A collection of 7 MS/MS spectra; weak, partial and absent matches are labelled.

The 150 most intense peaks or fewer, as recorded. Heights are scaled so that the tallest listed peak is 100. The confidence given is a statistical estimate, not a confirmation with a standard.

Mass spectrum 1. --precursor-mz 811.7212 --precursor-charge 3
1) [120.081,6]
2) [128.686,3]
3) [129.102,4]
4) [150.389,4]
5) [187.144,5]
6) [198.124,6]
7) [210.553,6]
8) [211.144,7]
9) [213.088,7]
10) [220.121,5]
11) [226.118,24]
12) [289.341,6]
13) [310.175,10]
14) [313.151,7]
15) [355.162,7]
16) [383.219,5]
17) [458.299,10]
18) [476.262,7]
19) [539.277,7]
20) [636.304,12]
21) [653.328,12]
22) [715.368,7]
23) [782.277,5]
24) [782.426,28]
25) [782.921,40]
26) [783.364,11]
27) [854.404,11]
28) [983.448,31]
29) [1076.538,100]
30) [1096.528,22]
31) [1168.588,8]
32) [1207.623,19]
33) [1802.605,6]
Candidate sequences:
1. ATHETLPC[+57.0215]PDAAALEAFC[+57.0215]AVMR selected as M+2, probability 0.90
Modified residues: carbamidomethylation on C8 and carbamidomethylation on C18; Monoisotopic mass: 2430.1130 Da; Intensity explained: 27%; Organism: Trichoplusia ni; Order taken from the database: A1-L6, P7-A13, A19-R22
Matched peaks:
476.26  y4
636.30  y5
783.36  y6
854.40  y7
983.45  y8
1096.53  y9
653.33  b6
355.16  int. PDAA
120.08  imm F

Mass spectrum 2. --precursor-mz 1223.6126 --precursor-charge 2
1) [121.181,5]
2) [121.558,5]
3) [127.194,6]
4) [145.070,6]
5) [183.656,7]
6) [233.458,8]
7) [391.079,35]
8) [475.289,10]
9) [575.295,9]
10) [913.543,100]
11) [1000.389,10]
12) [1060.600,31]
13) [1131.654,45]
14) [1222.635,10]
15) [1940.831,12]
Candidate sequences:
1. LADNMEN[+0.9840]GENLIAFPLDLQSLK, probability 0.40
2. LADNMENGEN[+0.9840]LIAFPLDLQSLK, probability 0.10
3. LADN[+0.9840]MENGENLIAFPLDLQSLK, probability 0.05
Matched peaks (first sequence):
475.29  y4
913.54  y8
1060.60  y9
1131.65  y10

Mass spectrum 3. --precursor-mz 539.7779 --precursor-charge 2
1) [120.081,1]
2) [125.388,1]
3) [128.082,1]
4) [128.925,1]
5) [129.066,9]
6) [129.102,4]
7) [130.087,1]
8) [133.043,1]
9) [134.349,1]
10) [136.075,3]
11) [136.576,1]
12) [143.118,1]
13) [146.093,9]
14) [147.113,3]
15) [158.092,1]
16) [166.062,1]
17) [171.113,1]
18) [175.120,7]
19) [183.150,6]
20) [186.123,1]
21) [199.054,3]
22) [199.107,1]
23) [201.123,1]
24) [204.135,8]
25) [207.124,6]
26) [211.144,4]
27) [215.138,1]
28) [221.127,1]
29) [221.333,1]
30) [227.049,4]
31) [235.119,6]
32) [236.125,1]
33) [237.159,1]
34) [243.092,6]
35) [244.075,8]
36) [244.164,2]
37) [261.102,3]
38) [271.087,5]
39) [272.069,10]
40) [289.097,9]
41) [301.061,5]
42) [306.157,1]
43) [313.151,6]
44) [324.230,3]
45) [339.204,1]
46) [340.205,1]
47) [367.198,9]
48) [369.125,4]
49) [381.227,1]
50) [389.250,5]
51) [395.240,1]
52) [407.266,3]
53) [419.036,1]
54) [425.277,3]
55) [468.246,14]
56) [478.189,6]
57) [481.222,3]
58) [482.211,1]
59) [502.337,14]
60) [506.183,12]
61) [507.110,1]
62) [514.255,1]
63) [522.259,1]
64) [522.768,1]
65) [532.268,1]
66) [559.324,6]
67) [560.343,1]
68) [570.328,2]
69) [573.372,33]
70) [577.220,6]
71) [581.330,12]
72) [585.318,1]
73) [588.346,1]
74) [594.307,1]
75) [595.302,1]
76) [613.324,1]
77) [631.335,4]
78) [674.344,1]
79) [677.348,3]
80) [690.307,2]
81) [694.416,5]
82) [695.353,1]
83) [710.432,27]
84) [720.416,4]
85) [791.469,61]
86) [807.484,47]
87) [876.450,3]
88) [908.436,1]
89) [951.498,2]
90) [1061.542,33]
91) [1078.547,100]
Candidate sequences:
1. C[+57.0215]Q[-17.0265]PHALTLR, probability 0.75
Matched peaks:
175.12  y1
389.25  y3
502.34  y4
573.37  y5
710.43  y6
807.48  y7
272.07  b2
369.13  b3
506.18  b4
577.22  b5
690.31  b6
158.09  y1-NH3
395.24  y7-H2O²⁺
133.04  a1
244.08  a2
478.19  a4
1078.55  p
306.16  int. PHA

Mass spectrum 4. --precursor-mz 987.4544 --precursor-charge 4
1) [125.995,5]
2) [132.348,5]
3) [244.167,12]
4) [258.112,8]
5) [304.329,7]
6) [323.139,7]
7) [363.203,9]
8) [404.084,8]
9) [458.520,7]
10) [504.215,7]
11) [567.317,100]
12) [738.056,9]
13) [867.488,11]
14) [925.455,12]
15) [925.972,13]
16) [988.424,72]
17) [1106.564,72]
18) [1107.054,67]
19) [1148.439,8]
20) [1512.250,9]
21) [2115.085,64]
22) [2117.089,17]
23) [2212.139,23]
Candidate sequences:
1. ELTDPFGSDEEEEQEPPPAPAVVSN[+0.9840]GNNETAKPPEPK, probability 0.35
2. ELTDPFGSDEEEEQEPPPAPAVVSNGN[+0.9840]NETAKPPEPK, probability 0.10
3. ELTDPFGSDEEEEQEPPPAPAVVSNGNN[+0.9840]ETAKPPEPK, probability 0.05
Matched peaks (first sequence):
244.17  y2
567.32  y5
867.49  y8
925.46  y18²⁺
2115.09  y21
2212.14  y22
1106.56  y22²⁺
738.06  y22³⁺
258.11  int. EQ
363.20  int. PPPA
504.22  int. PFGSD

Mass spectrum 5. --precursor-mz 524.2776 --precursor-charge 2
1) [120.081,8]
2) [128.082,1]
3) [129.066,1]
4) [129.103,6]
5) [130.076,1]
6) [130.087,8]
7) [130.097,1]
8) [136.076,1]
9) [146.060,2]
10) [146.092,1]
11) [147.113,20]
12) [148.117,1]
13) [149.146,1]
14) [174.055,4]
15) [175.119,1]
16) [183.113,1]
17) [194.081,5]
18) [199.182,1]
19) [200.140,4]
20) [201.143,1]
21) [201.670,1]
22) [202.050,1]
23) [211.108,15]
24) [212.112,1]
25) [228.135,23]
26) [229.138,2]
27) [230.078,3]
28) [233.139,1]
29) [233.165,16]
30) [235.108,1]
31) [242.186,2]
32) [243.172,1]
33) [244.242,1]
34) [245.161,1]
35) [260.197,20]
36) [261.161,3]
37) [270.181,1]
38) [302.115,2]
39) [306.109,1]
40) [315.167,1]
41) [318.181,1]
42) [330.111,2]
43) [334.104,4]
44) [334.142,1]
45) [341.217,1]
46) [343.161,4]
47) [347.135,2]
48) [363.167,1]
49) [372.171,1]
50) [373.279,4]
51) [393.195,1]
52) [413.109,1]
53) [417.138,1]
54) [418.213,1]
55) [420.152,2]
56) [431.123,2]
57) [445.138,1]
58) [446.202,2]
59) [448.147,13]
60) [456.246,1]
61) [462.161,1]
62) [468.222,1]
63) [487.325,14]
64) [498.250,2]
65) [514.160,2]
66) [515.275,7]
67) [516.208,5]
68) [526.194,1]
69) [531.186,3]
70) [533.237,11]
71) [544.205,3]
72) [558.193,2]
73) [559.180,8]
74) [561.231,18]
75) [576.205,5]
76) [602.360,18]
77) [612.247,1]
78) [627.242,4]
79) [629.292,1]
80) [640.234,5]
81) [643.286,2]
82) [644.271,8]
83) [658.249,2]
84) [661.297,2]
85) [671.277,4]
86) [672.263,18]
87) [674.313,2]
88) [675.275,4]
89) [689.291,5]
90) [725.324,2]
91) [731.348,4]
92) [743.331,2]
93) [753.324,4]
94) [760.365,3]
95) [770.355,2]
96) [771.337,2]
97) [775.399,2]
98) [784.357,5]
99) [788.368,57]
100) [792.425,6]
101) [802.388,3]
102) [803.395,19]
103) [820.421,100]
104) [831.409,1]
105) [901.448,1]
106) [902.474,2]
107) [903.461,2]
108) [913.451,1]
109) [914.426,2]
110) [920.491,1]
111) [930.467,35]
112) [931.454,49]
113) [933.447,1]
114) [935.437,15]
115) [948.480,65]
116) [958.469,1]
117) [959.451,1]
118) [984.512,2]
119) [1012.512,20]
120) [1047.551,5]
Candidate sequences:
1. VQW[+31.9898]DNILK, probability 0.90
Modified residues: dioxidation on W3; Monoisotopic mass: 1046.5397 Da; Intensity explained: 62%; Organism: Trichoplusia ni; Order taken from the database: none
Matched peaks:
147.11  y1
260.20  y2
373.28  y3
487.33  y4
820.42  y6
948.48  y7
228.14  b2
446.20  b3
561.23  b4
675.28  b5
901.45  b7
129.10  y1-H2O
130.09  y1-NH3
242.19  y2-H2O
243.17  y2-NH3
803.40  y6-NH3
930.47  y7-H2O
931.45  y7-NH3
211.11  b2-NH3
544.21  b4-NH3
658.25  b5-NH3
770.36  b6-H2O
771.34  b6-NH3
200.14  a2
418.21  a3
533.24  a4
515.28  p-H2O²⁺
1047.55  p
230.08  int. DN
306.11  int. W[+31.9898]D-CO
334.10  int. W[+31.9898]D
341.22  int. NIL
343.16  int. DNI
347.14  int. QW[+31.9898]
448.15  int. W[+31.9898]DN
456.25  int. DNIL
462.16  int. QW[+31.9898]D
576.21  int. QW[+31.9898]DN
148.12  y1+i
201.14  a2+i
212.11  b2-NH3+i
229.14  b2+i

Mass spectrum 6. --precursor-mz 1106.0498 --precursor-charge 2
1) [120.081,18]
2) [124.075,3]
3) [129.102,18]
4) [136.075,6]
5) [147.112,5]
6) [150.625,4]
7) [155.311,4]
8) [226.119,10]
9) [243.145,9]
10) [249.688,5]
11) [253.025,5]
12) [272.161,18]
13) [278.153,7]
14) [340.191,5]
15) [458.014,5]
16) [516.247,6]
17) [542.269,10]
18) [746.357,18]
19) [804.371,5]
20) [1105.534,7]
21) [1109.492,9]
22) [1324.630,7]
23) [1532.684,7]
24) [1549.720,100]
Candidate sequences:
1. TGLFNKPELTSFEGFYTMK selected as M+1, probability 0.90
Modified residues: none; Monoisotopic mass: 2209.0765 Da; Intensity explained: 80%; Organism: Trichoplusia ni; Order taken from the database: T1-L3, F4-K6, P7-T10, S11-E13, G14-F15, Y16-T17
Matched peaks:
147.11  y1
278.15  y2
542.27  y4
746.36  y6
1109.49  y9
1549.72  y13
272.16  b3
129.10  y1-H2O
1532.68  y13-NH3
516.25  b5-NH3
243.15  int. NK
120.08  imm F
136.08  imm Y

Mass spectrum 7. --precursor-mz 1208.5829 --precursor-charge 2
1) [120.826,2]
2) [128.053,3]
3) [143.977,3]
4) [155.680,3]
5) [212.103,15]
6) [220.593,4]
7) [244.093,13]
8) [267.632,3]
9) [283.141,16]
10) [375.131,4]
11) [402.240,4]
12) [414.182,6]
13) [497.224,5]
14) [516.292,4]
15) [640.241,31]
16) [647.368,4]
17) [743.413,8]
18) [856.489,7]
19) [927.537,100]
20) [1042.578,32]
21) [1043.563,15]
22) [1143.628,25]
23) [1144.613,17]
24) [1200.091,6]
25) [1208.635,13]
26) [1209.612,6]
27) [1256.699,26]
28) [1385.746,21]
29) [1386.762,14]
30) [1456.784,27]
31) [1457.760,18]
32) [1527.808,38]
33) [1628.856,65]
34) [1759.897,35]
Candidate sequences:
1. QDMPNAMTAAELTN[+0.9840]ALNLNNLR, probability 0.99
Modified residues: deamidation on N14; Monoisotopic mass: 2415.1522 Da; Intensity explained: 81%; Organism: Spodoptera frugiperda; Order taken from the database: Q1-D2, P4-A6, N17-L18, N20-R22
Matched peaks:
402.24  y3
516.29  y4
743.41  y6
856.49  y7
927.54  y8
1042.58  y9
1143.63  y10
1256.70  y11
1385.75  y12
1456.78  y13
1527.81  y14
1628.86  y15
1759.90  y16
244.09  b2
375.13  b3
640.24  b6-NH3
1200.09  p-NH3²⁺
212.10  int. PN
283.14  int. PNA
414.18  int. MPNA

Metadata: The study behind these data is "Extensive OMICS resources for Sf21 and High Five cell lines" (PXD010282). Species in the dataset: Spodoptera frugiperda and Trichoplusia ni. The proteins underwent trypsin digestion. Peaks come from MaxQuant's processed lists, in which most multiply charged fragments are given as 1+.